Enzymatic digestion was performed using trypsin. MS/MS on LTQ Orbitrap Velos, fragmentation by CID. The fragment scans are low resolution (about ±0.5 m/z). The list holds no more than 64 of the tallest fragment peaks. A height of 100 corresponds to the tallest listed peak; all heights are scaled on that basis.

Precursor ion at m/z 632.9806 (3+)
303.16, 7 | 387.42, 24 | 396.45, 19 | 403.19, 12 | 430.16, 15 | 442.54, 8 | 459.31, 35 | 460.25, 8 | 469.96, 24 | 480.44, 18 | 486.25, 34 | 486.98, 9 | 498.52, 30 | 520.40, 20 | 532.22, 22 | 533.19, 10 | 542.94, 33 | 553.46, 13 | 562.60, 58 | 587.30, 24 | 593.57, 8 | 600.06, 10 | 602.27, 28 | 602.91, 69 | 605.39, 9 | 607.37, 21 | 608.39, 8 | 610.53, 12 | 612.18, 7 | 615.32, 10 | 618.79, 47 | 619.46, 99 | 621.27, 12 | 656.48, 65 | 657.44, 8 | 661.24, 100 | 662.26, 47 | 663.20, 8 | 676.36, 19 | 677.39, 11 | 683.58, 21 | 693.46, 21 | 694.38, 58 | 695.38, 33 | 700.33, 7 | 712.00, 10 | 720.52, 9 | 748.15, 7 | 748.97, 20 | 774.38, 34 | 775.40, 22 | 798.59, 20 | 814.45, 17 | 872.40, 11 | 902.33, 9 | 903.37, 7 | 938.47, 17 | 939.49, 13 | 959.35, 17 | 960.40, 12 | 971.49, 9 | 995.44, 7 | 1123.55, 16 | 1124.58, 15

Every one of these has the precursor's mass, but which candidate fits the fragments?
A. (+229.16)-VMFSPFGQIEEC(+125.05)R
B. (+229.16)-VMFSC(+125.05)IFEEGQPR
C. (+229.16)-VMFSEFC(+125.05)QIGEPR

Option A: (+229.16)-VMFSPFGQIEEC(+125.05)R. Series b and y, matched ions: 16 for A, 4 for B and 4 for C.

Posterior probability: 0.99
Peak annotations:
403.19: y2
469.96: b6++
480.44: y7++
498.52: b7++
532.22: y3
533.19: y3 isotope
562.60: b8++
602.27: y9++
607.37: b3
608.39: b3 isotope
618.79: b9++
661.24: y4
662.26: y4 isotope
676.36: b4-H2O
677.39: b4-H2O isotope
683.58: b10++
694.38: b4
695.38: b4 isotope
748.15: b11++
774.38: y5
775.40: y5 isotope
902.33: y6
938.47: b6
959.35: y7
960.40: y7 isotope
995.44: b7
1123.55: b8